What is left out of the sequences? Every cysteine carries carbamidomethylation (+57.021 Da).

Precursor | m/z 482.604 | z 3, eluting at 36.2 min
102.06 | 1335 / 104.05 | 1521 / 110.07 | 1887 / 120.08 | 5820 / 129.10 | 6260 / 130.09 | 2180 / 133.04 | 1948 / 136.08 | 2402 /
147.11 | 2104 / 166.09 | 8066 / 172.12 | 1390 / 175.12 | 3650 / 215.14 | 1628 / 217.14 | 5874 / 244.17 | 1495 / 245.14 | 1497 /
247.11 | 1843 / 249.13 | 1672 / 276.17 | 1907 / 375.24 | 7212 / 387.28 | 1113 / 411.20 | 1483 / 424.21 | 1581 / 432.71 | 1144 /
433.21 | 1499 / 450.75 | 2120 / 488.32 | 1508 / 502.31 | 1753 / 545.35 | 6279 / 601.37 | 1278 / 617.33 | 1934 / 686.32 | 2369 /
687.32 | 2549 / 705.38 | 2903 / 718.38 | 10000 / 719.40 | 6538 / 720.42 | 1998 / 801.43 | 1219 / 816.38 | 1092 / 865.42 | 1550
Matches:
* LKELEQCGIVTR: high, 99%
Molecular formula: C61H108N18O20S
Intensity explained: 24%
Cleavages seen: 6 of 11
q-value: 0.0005
Source protein: Helix-turn-helix domain-containing protein (RAK27_06970, A0AAW9K4V6)
Location: 62-73
Taxon: Carnobacterium maltaromaticum
Precursor neutral mass: 1444.790 Da
Identified fragments: y1 = 175.12, y2 = 276.17, y3 = 375.24, y4 = 488.32, y5 = 545.35, y6 = 705.38, E immonium = 102.06, C(cam) immonium = 133.04
Likely also present: VM[+15.9949]TDDVIR (2+), giving b2 = 247.11, y3 = 387.28, y4 = 502.31, y5 = 617.33, y6 = 718.38, y7 = 865.42

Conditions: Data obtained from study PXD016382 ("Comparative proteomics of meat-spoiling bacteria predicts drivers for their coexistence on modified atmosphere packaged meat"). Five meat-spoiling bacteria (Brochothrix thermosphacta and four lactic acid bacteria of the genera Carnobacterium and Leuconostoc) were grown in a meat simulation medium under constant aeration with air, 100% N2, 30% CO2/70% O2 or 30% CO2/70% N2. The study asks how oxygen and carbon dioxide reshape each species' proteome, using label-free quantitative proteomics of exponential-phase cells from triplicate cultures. Experimental condition: material: bacterial cells; medium: meat simulation medium; time: exponential growth phase. Proteins were proteolysed with trypsin. Mass spectrometer: Q Exactive HF-X. Fragmentation method: HCD.